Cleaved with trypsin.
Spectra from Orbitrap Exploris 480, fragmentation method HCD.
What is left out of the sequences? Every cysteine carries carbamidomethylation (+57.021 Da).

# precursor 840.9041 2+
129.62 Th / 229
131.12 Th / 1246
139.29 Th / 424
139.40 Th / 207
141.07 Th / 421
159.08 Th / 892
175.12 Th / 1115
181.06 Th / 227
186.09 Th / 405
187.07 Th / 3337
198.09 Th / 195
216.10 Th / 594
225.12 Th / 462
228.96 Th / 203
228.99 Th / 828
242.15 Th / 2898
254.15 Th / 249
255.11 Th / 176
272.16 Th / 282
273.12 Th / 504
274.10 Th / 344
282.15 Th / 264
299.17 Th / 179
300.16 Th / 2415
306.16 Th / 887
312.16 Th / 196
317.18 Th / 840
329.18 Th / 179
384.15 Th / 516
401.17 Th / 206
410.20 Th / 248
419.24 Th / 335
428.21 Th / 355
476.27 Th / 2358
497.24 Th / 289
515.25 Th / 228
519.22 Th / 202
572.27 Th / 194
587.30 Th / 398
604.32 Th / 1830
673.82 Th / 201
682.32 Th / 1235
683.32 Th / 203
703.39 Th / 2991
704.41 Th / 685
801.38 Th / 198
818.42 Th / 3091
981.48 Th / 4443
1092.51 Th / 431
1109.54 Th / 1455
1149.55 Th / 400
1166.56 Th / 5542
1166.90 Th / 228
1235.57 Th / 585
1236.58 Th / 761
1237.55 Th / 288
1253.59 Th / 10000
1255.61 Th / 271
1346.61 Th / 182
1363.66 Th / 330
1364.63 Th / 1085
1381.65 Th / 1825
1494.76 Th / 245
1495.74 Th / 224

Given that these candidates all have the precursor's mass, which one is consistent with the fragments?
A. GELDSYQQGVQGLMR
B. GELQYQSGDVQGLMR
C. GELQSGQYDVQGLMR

Result: C, GELQSGQYDVQGLMR. b and y ions matched in the spectrum: 10 for A, 13 for B and 17 for C.

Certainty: 99%
Ion assignments: 175.12 (y1) | 306.16 (y2) | 419.24 (y3) | 476.27 (y4) | 604.32 (y5) | 703.39 (y6) | 818.42 (y7) | 981.48 (y8) | 1109.54 (y9) | 1166.56 (y10) | 1253.59 (y11) | 1381.65 (y12) | 187.07 (b2) | 300.16 (b3) | 428.21 (b4) | 515.25 (b5) | 572.27 (b6) | 587.30 (y5-NH3) | 1092.51 (y9-NH3) | 1149.55 (y10-NH3) | 1235.57 (y11-H2O) | 1236.58 (y11-NH3) | 1364.63 (y12-NH3) | 282.15 (b3-H2O) | 410.20 (b4-H2O) | 497.24 (b5-H2O) | 159.08 (a2) | 272.16 (a3) | 186.09 (int GQ) | 198.09 (int QS-H2O) | 216.10 (int QS) | 242.15 (int LQ) | 255.11 (int QSG-H2O) | 273.12 (int QSG) | 299.17 (int QGL) | 329.18 (int LQS)